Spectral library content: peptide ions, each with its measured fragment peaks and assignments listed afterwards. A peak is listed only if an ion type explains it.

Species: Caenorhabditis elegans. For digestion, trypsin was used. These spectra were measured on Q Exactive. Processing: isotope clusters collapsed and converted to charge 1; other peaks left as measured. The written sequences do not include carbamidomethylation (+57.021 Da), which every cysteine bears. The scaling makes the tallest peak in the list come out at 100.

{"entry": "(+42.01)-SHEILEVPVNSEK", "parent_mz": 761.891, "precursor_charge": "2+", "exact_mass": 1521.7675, "ions": [[396.150,100,"b(3)"],[673.349,81,"y(6)"],[509.234,50,"b(4)"],[267.108,34,"b(2)"],[751.361,20,"b(6)"],[1014.547,19,"y(9)"],[442.231,15,"y(8)-H2O^2"],[249.098,13,"b(2)-H2O"],[901.460,12,"y(8)"],[622.317,11,"b(5)"],[850.421,9,"b(7)"],[147.112,8,"y(1)"],[772.419,8,"y(7)"],[477.231,8,"y(4)"],[258.144,7,"y(2)-H2O"]]}
Probability: 99%